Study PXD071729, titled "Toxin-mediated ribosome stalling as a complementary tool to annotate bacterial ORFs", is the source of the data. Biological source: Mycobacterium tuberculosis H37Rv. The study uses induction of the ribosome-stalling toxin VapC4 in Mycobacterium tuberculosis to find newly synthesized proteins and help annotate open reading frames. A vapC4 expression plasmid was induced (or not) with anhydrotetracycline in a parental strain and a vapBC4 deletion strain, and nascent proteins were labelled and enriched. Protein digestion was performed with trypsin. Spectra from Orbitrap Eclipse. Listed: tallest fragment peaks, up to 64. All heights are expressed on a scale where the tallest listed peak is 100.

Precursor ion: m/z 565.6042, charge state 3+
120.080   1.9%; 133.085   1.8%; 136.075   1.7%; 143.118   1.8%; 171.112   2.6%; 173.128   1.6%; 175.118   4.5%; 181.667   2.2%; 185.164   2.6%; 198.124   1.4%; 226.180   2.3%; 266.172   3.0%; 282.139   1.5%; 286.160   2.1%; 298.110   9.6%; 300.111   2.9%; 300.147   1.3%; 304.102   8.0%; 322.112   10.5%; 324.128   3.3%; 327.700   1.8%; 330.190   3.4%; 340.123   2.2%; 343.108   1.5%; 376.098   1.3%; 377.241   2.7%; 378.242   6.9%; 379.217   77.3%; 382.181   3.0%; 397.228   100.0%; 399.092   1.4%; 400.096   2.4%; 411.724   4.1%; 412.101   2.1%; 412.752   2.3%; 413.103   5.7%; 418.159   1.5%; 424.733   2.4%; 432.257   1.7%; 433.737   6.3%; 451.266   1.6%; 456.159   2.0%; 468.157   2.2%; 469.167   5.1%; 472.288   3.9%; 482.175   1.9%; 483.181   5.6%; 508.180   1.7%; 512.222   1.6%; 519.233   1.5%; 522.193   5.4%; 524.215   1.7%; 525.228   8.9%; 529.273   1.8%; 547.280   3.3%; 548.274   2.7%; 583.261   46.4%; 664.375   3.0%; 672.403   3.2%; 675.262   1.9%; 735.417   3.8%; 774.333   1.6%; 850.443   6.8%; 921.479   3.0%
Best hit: SDQSEQVADAVNYLR, 0.90
Modifications: none
Chemical formula: C70H111N21O28
Calculated mass: 1693.7907 Da
Matched intensity: 8%
Bonds covered: 8 of 14
From protein: Uncharacterized protein Rv2082 (Rv2082, Q10690)
Position in protein: 87-101
Species: Mycobacterium tuberculosis
Observed mass: 1693.791 Da
Fragment matches:
136.075 → Y immonium
175.118 → y1
418.159 → b4
451.266 → y3
548.274 → y4-NH3
664.375 → y5
675.262 → b6
735.417 → y6
774.333 → b7
850.443 → y7
921.479 → y8